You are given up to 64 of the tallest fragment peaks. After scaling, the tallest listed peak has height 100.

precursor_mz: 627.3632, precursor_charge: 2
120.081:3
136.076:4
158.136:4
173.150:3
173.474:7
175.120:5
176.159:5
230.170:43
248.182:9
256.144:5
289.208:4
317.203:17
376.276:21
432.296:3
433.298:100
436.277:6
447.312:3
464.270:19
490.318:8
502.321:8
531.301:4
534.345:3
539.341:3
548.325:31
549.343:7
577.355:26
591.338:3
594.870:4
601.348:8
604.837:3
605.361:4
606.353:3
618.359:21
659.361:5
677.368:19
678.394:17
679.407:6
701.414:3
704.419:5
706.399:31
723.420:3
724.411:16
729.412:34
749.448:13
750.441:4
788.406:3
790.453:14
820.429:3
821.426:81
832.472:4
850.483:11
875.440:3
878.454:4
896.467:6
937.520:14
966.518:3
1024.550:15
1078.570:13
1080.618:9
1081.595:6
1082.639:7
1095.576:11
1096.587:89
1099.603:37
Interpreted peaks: 376.276: y1 +K(+229.16); 433.298: y2 +G; 548.325: y3 +N(+0.98); 677.368: y4 +E; 790.453: y5 +L; 937.520: y6 +F; 317.203: b1 +(+229.16)-S; 464.270: b2 +F; 577.355: b3 +L; 706.399: b4 +E; 821.426: b5 +N(+0.98); 878.454: b6 +G; 531.301: y3-NH3; 659.361: y4-H2O; 289.208: a1; 436.277: a2; 618.359: p-H2O++; 120.081: imm. F; 230.170: cleaved tag
Call: (+229.16)-SFLEN(+0.98)GK(+229.16)
Confidence: very high
Lower-ranked matches: none close
Chemical formula: C51[13C]8H94N10[15N]2O17 | Intensity explained: 52% | Precursor neutral mass: 1252.712 Da | Stretches of unproven order: none

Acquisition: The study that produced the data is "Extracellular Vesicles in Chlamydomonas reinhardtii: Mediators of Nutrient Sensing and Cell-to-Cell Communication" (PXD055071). The sample was sourced from Chlamydomonas reinhardtii. Sample details: material: extracellular vesicles from culture medium. Protein digestion was performed with trypsin. MS instrument: Orbitrap Fusion | fragmentation: HCD.